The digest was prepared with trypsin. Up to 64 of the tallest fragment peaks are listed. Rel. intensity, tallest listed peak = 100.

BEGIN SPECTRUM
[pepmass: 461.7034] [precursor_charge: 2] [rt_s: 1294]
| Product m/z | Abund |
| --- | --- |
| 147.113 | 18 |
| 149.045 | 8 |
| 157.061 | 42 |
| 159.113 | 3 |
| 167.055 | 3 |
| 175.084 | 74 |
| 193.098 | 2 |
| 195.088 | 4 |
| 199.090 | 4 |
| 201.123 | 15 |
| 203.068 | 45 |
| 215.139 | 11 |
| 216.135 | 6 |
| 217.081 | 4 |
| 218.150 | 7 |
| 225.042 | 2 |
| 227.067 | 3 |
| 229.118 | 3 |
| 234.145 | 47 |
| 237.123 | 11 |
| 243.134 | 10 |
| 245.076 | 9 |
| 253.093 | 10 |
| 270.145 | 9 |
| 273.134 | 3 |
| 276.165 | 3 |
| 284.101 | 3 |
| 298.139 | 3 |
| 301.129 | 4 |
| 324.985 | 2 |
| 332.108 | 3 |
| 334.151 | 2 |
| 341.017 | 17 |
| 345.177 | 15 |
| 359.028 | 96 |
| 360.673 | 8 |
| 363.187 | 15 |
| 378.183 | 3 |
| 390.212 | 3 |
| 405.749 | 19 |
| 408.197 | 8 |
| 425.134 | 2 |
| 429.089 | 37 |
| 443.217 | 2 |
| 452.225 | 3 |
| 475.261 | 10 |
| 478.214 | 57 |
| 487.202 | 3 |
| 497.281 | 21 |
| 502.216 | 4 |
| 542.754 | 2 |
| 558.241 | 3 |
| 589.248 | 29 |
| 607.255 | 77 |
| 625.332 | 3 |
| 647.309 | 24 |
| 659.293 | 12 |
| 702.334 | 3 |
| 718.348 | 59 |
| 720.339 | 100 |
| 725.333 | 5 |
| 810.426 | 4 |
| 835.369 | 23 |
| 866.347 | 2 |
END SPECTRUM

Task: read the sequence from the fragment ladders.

In neutral form, the 2+ precursor at m/z 461.7034 has a mass of 921.392 Da.

y-ion series, C-terminus onward, starting at 19.018 (water plus a proton):
y1 147.113: +128.095 = K
y2 234.145: +87.032 = S
y3 363.187: +129.042 = E
y4 478.214: +115.027 = D
y5 607.255: +129.041 = E
y6 720.339: +113.084 = L/I
y7 835.369: +115.030 = D
From the final y ion to the whole peptide (MH+): 87.03 = S

The matched peptide reads SDLEDESK and has a calculated mass of 921.393 Da. Telling L from I takes more than these masses.

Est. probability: 99%
Ion assignments: y1+ 147.113 | y2+ 234.145 | y3+ 363.187 | y4+ 478.214 | y5+ 607.255 | y6+ 720.339 | y6++ 360.673 | y7+ 835.369 | b2+ 203.068 | y2-H2O+ 216.135 | y3-H2O+ 345.177 | y5-H2O+ 589.248 | y6-H2O+ 702.334 | b3-H2O+ 298.139 | DL-CO internal 201.123 | LE-CO internal 215.139 | ES internal 217.081 | ED-H2O internal 227.067 | DL internal 229.118 | LE internal 243.134 | ED internal 245.076 | DES internal 332.108 | LEDE internal 487.202